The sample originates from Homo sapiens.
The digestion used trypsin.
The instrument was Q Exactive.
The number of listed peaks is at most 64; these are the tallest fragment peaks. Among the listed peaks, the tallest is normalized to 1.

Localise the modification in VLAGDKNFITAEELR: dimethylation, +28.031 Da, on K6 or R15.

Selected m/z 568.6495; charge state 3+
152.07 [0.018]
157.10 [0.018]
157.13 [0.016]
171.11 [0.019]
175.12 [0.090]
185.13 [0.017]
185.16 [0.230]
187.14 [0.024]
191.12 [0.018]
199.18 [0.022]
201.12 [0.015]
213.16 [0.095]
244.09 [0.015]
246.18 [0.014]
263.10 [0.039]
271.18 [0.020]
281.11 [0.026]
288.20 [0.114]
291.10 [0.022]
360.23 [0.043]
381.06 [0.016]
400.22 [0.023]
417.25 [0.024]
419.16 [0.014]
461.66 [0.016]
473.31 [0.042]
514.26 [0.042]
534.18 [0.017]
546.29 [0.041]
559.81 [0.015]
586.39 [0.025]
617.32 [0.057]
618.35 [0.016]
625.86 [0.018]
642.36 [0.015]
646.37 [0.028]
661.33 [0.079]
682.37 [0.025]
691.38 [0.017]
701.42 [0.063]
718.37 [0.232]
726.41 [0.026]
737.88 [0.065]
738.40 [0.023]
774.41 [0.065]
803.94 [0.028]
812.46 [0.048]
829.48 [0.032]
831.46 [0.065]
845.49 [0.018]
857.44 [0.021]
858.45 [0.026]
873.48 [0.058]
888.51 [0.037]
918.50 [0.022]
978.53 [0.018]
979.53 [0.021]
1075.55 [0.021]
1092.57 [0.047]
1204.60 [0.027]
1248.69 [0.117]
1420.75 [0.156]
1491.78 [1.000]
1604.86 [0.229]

The modification is on K6: VLAGDK[Dimethyl]NFITAEELR. The modification must be on K6, not on R15, to fit y1 at 175.12, y2 at 288.20 and y6 at 718.37.

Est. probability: 90%
Assigned peaks:
y1: 175.12
a2: 185.16
b2: 213.16
int. AGD: 244.09
y2-NH3: 271.18
y2: 288.20
y3-NH3: 400.22
y3: 417.25
y4: 546.29
y5: 617.32
y11^2: 682.37
y6: 718.37
b7: 726.41
y13-NH3^2: 737.88
y7: 831.46
a8: 845.49
b8: 873.48
y8: 978.53
y8 M+1: 979.53
y9-NH3: 1075.55
y9: 1092.57
y10: 1248.69
y12: 1420.75
y13: 1491.78
y14: 1604.86